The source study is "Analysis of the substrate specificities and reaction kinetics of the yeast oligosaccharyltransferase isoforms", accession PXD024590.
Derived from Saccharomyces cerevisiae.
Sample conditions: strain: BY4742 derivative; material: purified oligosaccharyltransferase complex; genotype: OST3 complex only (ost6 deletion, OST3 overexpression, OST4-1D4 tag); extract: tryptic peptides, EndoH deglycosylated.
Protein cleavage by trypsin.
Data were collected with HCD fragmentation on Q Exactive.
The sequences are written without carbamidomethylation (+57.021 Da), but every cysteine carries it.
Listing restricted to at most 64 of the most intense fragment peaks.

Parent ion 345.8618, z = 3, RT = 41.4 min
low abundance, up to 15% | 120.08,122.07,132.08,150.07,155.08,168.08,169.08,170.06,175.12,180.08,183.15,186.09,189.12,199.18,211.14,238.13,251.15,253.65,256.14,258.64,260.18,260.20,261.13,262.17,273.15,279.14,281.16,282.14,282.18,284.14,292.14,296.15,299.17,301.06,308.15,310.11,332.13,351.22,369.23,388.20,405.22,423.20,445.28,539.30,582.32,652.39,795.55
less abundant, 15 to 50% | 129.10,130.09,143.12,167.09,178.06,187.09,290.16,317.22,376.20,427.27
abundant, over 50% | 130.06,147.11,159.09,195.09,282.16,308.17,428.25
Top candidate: GHLPWQGLK (confidence 0.99)
Chemical formula: C49H74N14O11 | Precursor error: -2.5 ppm | Intensity explained: 61% | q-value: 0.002 | Organism: Saccharomyces cerevisiae | Precursor neutral mass: 1034.564 Da | Stretches of unproven order: G1-H2
Peak annotations:
129.10 → y1-H2O
130.09 → y1-NH3
147.11 → y1
159.09 → immonium W
167.09 → a2
183.15 → internal LP-CO
186.09 → internal QG
195.09 → b2
211.14 → internal LP
251.15 → internal HL
256.14 → internal PW-CO
260.20 → y2
284.14 → internal PW
290.16 → b3-H2O
296.15 → b5(2+)
299.17 → internal QGL
308.17 → b3
317.22 → y3
405.22 → b4
427.27 → y4-H2O
428.25 → y4-NH3
445.28 → y4